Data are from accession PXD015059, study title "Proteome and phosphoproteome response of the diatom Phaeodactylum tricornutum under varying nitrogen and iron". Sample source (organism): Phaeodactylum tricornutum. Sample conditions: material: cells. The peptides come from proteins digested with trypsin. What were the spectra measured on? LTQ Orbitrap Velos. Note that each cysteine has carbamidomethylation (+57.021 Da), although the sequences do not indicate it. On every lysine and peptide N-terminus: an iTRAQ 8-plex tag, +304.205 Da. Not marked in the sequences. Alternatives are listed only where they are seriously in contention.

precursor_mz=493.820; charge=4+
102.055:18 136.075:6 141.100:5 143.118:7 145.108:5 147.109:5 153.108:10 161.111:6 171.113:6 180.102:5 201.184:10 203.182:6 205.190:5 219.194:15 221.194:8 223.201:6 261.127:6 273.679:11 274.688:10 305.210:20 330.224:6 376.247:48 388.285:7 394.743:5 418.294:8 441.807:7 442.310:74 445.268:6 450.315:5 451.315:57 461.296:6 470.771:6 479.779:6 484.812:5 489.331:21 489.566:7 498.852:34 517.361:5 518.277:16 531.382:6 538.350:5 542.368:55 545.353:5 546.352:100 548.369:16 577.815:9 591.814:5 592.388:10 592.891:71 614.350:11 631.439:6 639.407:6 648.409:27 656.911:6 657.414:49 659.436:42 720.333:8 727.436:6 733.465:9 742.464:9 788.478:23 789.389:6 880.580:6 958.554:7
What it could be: {"ALGLETSLKK": "99%"}
PTMs: only the fixed ones | Elemental formula: C68[13C]21H158N21[15N]3O24 | Theoretical neutral mass: 1971.2496 Da | Bonds covered: 9 of 9 | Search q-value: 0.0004 | Order not fixed by the main ion series: none
Peak annotations: 102.055 = imm. E, 143.118 = internal-LG-CO, 171.113 = internal-LG, 305.210 = tag ion, 376.247 = b1, 442.310 = y2^2, 451.315 = y1, 489.331 = b2, 498.852 = y3^2, 542.368 = y4^2, 546.352 = b3, 592.891 = y5^2, 631.439 = a4, 648.409 = y6-H2O^2, 657.414 = y6^2, 659.436 = b4, 733.465 = y8-H2O^2, 742.464 = y8^2, 788.478 = b5, 958.554 = b7-H2O